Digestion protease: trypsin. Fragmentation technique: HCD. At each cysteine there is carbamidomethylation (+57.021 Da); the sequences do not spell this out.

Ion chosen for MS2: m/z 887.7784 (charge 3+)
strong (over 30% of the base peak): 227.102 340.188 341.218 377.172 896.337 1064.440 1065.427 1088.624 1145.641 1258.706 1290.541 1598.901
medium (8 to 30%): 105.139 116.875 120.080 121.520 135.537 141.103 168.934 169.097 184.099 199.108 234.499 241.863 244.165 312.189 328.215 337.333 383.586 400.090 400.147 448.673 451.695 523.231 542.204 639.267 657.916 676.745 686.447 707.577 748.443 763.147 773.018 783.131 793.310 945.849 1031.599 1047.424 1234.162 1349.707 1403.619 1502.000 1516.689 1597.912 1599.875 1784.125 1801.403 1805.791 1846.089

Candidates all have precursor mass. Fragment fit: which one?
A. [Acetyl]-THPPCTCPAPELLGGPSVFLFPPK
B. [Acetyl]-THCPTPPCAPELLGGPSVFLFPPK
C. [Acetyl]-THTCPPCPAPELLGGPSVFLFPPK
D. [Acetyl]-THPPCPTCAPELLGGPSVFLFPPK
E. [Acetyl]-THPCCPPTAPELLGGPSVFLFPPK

Answer: C

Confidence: almost certain, 99%
Marked peaks: 341.218 [y3] | 1064.440 [b9] | 1145.641 [y11] | 896.337 [b7] | 340.188 [int PEL] | 227.102 [int PE] | 1290.541 [b11] | 1258.706 [y12] | 1088.624 [y10] | 244.165 [y2] | 1597.912 [y15] | 542.204 [b4] | 1403.619 [b12] | 448.673 [b7^2+] | 1516.689 [b13] | 199.108 [int PE-CO] | 169.097 [int PA] | 1031.599 [y9] | 748.443 [y6] | 141.103 [int PA-CO] | 639.267 [b5] | 120.080 [imm F]